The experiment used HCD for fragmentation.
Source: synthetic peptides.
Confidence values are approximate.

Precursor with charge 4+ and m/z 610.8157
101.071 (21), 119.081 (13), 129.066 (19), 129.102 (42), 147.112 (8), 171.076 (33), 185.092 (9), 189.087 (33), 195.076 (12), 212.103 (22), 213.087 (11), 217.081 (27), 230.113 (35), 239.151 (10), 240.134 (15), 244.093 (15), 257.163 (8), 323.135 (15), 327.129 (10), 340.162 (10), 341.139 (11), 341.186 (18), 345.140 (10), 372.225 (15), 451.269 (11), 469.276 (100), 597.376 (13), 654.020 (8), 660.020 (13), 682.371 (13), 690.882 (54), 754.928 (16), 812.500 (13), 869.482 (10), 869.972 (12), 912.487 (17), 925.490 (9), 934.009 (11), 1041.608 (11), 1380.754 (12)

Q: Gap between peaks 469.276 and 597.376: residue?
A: The gap amounts to 128.100; the matching residue is lysine (K) at residue mass 128.095.

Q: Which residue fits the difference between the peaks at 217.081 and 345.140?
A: The gap is 128.059, which matches glutamine (Q), residue mass 128.059.

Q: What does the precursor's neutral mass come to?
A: The m/z less the proton mass (1.00728), all multiplied by 4, is 2439.234 Da.

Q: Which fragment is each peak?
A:
* 147.112 = y1
* 372.225 = y3
* 469.276 = y4
* 597.376 = y5
* 812.500 = y7
* 1041.608 = y9
* 1380.754 = y12
* 690.882 = y12(2+)
* 754.928 = y13(2+)
* 869.482 = y15(2+)
* 934.009 = y16(2+)
* 217.081 = b2
* 345.140 = b3
* 129.102 = y1-18
* 257.163 = y2-18
* 451.269 = y4-18
* 682.371 = y12-17(2+)
* 925.490 = y16-17(2+)
* 327.129 = b3-18
* 189.087 = a2
* 212.103 = PN internal
* 230.113 = QT internal
* 244.093 = DQ internal
* 340.162 = PNQ internal
* 101.071 = imm(Q)

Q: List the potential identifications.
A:
  TDQTQETQKPNQTQSKKPPQK (99%)

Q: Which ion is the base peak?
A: You are looking at y4 at m/z 469.276, which corresponds to the last 4 residues (PPQK), charge 1+.

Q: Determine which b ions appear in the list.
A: b2 and b3.